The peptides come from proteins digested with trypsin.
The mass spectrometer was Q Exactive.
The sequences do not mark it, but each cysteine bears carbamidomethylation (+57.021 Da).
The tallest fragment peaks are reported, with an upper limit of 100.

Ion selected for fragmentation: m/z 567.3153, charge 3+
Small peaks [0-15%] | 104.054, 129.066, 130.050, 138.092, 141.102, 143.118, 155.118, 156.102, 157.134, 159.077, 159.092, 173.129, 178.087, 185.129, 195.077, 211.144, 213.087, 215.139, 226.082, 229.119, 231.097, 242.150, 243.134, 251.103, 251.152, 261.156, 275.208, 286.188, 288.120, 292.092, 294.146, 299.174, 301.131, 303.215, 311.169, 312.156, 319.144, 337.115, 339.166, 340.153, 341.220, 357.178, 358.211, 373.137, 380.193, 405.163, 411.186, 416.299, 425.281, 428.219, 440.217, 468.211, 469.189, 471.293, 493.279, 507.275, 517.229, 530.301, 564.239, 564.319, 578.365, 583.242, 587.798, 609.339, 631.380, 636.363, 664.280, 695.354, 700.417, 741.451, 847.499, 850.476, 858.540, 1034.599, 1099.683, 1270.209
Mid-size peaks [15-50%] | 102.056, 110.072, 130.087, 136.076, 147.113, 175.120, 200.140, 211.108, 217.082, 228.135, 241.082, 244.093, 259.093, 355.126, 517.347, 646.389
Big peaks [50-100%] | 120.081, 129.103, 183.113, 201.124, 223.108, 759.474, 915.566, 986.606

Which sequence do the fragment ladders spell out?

The uncharged mass of the precursor at m/z 567.3153 (3+) is 1698.924 Da.

y fragments, read from the C-terminus, starting with one water and one proton (19.018):
y1 175.120: +156.102 = R
y2 303.215: +128.095 = K
y3 416.299: +113.084 = L/I
y4 517.347: +101.048 = T
y5 646.389: +129.042 = E
y6 759.474: +113.085 = L/I
y7 858.540: +99.066 = V
y8 915.566: +57.026 = G
y9 986.606: +71.040 = A
y10 1099.683: +113.077 = L/I
End of the y ladder to MH+: 600.25 = a gap, left open

That gives [gap 600.25]LAGVLETLKR; these steps do not settle the rest. I and L are not distinguished.

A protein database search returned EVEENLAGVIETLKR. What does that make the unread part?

600.25 = EVEEN (calculated 600.239)
Peptide mass: 1698.915 Da (calculated).

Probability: 99%
Annotation: y1 175.120 | y2 303.215 | y3 416.299 | y4 517.347 | y5 646.389 | y6 759.474 | y7 858.540 | y8 915.566 | y9 986.606 | y10 1099.683 | b2 229.119 | y2-NH3 286.188 | y3-NH3++ 200.140 | b2-H2O 211.108 | b3-H2O 340.153 | b4-H2O 469.189 | b5-H2O 583.242 | a1 102.056 | a2 201.124 | int AG 129.066 | int LA-CO 157.134 | int LA 185.129 | int ET-H2O 213.087 | int TL 215.139 | int EN-H2O 226.082 | int NL 228.135 | int ET 231.097 | int EE-H2O 241.082 | int LAG 242.150 | int IE 243.134 | int EN 244.093 | int EE 259.093 | int NLA 299.174 | int ENL-H2O 339.166 | int LAGV 341.220 | int EEN-H2O 355.126 | int ENL 357.178 | int EEN 373.137 | int ENLA 428.219
Likely interfering peptide: SYTDAMAILEHIPNK [z=3] - y1 147.113 | b2 251.103 | y2 261.156 | y3 358.211 | y4 471.293 | y7 850.476 | y9 1034.599